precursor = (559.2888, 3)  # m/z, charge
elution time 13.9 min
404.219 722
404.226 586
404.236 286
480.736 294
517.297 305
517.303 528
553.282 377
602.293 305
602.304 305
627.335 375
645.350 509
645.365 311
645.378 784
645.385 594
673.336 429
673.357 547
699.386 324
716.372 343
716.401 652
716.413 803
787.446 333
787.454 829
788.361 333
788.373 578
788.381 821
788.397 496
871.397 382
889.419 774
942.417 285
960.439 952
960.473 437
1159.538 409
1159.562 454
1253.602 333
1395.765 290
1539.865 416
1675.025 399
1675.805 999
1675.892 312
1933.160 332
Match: RSWTAADTAAQITQR (almost certain)
Calculated monoisotopic mass: 1674.8438 Da
Error: +0.5 ppm
Matched intensity: 43%
Cleavages seen: 8 of 14
Residues whose order the peaks leave open: R1-A5, T13-R15
Peak identities: y3 404.226, b9++ 480.736, y4 517.303, precursor-H2O+++ 553.282, b5 602.304, y5-H2O 627.335, a6 645.350, y5 645.365, b6 673.336, y6-NH3 699.386, y6 716.401, y7 787.446, b7 788.373, b8-H2O 871.397, b8 889.419, b9-H2O 942.417, b9 960.439, b11 1159.538

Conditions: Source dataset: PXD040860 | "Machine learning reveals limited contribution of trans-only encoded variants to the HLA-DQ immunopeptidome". The sample originates from Homo sapiens. Experimental condition: run type: fraction series; strain: IHW09093; material: HLA-homozygous B lymphoblastoid cells; medium: RPMI with 15% fetal bovine serum and sodium pyruvate; extract: HLA-DQ-bound peptides (SPVL3 antibody affinity eluate); fraction: RP-HPLC fraction 19. Enzyme field: none; sample not digested. The instrument was TripleTOF 5600.